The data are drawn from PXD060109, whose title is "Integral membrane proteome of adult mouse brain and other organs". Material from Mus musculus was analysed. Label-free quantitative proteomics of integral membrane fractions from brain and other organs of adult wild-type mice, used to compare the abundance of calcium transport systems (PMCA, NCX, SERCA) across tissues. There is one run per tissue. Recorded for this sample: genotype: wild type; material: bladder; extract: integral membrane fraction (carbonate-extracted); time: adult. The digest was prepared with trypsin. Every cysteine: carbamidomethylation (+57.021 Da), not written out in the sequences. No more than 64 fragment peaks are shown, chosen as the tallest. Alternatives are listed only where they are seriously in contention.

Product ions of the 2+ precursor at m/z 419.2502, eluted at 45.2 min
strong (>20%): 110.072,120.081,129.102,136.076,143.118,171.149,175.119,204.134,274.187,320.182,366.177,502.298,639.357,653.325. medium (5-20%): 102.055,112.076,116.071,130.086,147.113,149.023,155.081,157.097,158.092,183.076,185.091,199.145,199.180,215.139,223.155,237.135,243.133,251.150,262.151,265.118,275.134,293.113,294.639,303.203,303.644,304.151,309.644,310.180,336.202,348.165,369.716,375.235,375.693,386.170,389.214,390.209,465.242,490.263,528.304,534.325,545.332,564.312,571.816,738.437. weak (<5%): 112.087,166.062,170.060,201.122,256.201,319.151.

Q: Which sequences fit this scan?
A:
  VVHLDVR, 0.99

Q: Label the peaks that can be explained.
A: 274.187 y2, 320.182 y5²⁺, 110.072 immonium H, 175.119 y1, 639.357 y5, 171.149 a2, 502.298 y4, 366.177 int(HLD), 336.202 b3, 389.214 y3, 369.716 y6²⁺, 251.150 int(HL), 237.135 int(VH), 158.092 y1-NH3, 223.155 int(HL-CO), 199.145 b2, 465.242 int(VHLD), 564.312 b5, 112.087 immonium R-NH3

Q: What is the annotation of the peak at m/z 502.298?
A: That peak, m/z 502.298, is y4: the last 4 residues (LDVR), charge 1+.

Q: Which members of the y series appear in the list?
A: y1, y2, y3, y4, y5 and y6.

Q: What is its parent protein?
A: Apoptosis-inducing factor 1, mitochondrial (Aifm1, Q9Z0X1), residues 232 to 238.

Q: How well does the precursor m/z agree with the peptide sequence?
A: The calculated m/z comes out at 419.2507, for an error of -1.2 ppm.